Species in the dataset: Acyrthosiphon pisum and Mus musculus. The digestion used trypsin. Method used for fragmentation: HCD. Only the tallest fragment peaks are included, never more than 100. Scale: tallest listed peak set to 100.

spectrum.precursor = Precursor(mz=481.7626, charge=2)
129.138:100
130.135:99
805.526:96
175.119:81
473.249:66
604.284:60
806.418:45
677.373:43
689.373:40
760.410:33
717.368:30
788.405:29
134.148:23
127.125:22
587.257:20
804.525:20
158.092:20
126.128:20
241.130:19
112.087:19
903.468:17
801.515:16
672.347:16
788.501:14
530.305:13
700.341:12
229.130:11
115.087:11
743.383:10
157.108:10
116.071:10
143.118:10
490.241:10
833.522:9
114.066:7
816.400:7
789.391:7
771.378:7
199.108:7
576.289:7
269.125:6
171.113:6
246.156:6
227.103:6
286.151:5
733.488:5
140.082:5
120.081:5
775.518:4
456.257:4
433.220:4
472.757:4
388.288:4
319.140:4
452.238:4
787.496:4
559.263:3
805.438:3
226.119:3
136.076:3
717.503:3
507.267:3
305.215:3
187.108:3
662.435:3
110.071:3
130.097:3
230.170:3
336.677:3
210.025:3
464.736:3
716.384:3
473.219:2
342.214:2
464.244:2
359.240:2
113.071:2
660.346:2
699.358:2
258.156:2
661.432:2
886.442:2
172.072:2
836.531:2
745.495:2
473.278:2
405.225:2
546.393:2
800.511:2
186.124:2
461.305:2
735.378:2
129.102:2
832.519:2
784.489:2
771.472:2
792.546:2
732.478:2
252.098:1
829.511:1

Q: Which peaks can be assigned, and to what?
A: 175.119: y_1 +R, 246.156: y_2 +A, 359.240: y_3 +L, 473.278: y_4 +N, 530.305: y_5 +G, 677.373: y_6 +F, 806.418: y_7 +E, 286.151: b_2 +RE, 433.220: b_3 +F, 490.241: b_4 +G, 604.284: b_5 +N, 717.368: b_6 +L, 788.405: b_7 +A, 157.108: y_1-H2O, 158.092: y_1-NH3, 229.130: y_2-NH3, 342.214: y_3-NH3, 456.257: y_4-NH3, 660.346: y_6-NH3, 789.391: y_7-NH3, 269.125: b_2-NH3, 473.219: b_4-NH3, 587.257: b_5-NH3, 699.358: b_6-H2O, 700.341: b_6-NH3, 771.378: b_7-NH3, 258.156: a_2, 405.225: a_3, 576.289: a_5, 689.373: a_6, 760.410: a_7, 472.757: prec-H2O 2+, 473.249: prec-NH3 2+, 319.140: internal FGN, 112.087: Imm-R-NH3, 120.081: Imm-F

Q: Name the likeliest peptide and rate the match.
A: REFGNLAR (99%)

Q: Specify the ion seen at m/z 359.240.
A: Ion: y_3. m/z: 359.240. Corresponds to the last 3 residues (LAR), charge 1+.

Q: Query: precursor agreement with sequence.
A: The theoretical m/z is 481.7620, which gives an error of +1.3 ppm.

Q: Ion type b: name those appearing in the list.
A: b2, b3, b4, b5, b6 and b7.